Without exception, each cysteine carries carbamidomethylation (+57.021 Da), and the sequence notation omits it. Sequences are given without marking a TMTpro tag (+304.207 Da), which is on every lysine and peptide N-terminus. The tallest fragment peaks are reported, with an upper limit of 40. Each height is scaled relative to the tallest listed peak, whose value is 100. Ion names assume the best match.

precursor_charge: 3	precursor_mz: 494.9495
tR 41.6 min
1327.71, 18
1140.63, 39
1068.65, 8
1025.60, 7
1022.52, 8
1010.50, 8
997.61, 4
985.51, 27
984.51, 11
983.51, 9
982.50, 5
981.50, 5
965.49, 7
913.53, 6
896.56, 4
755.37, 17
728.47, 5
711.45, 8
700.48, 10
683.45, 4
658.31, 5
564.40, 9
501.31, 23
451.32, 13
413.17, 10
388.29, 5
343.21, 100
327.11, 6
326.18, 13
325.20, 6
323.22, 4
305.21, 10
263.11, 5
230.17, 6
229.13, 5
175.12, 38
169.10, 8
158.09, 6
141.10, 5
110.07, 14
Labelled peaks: {"int. PA-CO": 141.10, "y1-NH3": 158.09, "int. PA": 169.10, "y1": 175.12, "y2-NH3": 229.13, "tag ion": 305.21, "y3-H2O": 325.20, "y3-NH3": 326.18, "y3": 343.21, "int. PAED": 413.17, "b2-NH3": 501.31, "y6": 658.31, "a4": 700.48, "b4-NH3": 711.45, "b4": 728.47, "y7": 755.37, "b6": 896.56, "a7": 997.61, "y10": 1022.52, "b7": 1025.60, "b8": 1140.63}
Call: RGPLPAEDPAR [0.99]
PTMs: only the fixed ones
Formula: C58[13C]7H108N18[15N]2O19
Mass error: -0.6 ppm
Explained intensity: 66%
Bonds covered: 7 of 10
Protein's organism: Mus musculus
Neutral mass: 1481.827 Da
Order taken from the database: G2-L4, P9-A10

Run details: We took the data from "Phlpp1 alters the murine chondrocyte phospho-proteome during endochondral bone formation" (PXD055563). Biological source: Mus musculus. Recorded for this sample: material: chondrocytes; extract: total protein (unenriched); fraction: 09. Digestion protease: trypsin. These spectra were measured on Orbitrap Fusion Lumos.